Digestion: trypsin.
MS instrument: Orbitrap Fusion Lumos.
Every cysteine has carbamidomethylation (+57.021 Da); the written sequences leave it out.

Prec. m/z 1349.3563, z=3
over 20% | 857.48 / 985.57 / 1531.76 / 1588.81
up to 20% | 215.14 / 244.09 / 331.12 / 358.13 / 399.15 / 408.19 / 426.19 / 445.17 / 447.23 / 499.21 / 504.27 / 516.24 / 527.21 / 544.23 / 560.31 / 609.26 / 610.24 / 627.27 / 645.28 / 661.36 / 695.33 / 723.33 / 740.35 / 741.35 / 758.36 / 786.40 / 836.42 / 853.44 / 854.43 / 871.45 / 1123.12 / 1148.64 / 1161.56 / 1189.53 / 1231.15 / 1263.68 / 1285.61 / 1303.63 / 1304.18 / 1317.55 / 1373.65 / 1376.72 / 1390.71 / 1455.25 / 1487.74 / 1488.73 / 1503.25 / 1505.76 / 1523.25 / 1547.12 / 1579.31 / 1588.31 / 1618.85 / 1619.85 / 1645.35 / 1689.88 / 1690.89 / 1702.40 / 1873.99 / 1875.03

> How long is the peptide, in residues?
Length: 37 residues.

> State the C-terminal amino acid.
Arginine (R).

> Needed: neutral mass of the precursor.
A neutral mass of 4045.047 Da follows from (m/z − 1.00728) × 3.

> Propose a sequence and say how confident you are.
1. SNENVTLLIGPEGDFSEKEIALALENNYKPVTLGNTR (prob. 99%)

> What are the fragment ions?
215.14 int. TL, 244.09 int. NE, 331.12 b3, 358.13 int. NEN, 399.15 int. PEGD, 445.17 b4, 447.23 y4, 516.24 a5, 527.21 b5-NH3, 544.23 b5, 560.31 y5, 627.27 b6-H2O, 645.28 b6, 661.36 y6, 740.35 b7-H2O, 741.35 b7-NH3, 758.36 b7, 853.44 b8-H2O, 854.43 b8-NH3, 857.48 y8, 871.45 b8, 985.57 y9, 1148.64 y10, 1304.18 y23(2+), 1376.72 y12, 1487.74 y13-H2O, 1488.73 y13-NH3, 1503.25 y27(2+), 1505.76 y13, 1523.25 y28-NH3(2+), 1531.76 y28(2+), 1579.31 y29-H2O(2+), 1588.31 y29(2+), 1588.81 y29(2+) M+1, 1618.85 y14, 1619.85 y14 M+1, 1689.88 y15, 1690.89 y15 M+1, 1873.99 y17

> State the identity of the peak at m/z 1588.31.
The signal at m/z 1588.31 corresponds to y29(2+), namely the last 29 residues (IGPEGDFSEKEIALALENNYKPVTLGNTR), charge 2+.

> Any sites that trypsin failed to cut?
Yes: after K18 (1 in all).